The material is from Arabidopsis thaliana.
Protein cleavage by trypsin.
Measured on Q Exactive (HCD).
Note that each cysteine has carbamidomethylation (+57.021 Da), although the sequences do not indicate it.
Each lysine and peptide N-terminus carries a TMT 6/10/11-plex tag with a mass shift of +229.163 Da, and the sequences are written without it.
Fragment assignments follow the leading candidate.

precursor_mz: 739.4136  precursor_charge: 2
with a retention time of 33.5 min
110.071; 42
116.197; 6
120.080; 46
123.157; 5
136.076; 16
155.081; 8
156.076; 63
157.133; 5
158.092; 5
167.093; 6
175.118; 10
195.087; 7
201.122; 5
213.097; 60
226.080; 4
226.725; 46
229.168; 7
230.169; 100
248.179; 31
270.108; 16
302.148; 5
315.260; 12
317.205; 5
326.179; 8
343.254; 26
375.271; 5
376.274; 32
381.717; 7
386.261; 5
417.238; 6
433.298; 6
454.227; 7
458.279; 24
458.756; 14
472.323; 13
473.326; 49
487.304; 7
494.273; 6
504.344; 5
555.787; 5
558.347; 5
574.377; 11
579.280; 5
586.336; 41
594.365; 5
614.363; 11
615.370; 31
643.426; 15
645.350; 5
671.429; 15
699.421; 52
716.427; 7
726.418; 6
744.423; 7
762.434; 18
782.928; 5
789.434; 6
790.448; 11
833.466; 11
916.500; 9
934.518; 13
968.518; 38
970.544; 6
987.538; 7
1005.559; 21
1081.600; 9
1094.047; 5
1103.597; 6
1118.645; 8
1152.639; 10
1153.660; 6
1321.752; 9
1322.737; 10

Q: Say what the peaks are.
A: 110.071 [immonium H], 156.076 [y1], 195.087 [y2-H2O], 213.097 [y2], 230.169 [whole tag], 270.108 [PGD internal], 315.260 [a1], 326.179 [y3], 343.254 [b1], 454.227 [DQLP internal], 458.279 [b2], 558.347 [a3], 586.336 [b3], 671.429 [a4], 699.421 [b4], 968.518 [b7], 1081.600 [b8], 1152.639 [b9], 1153.660 [b9 13C], 1322.737 [b11]

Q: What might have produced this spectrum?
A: LDQLPGDIAIGH
Confidence: almost certain, 99%

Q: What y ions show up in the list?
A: y1, y2 and y3.

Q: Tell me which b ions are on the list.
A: b1, b2, b3, b4, b7, b8, b9 and b11.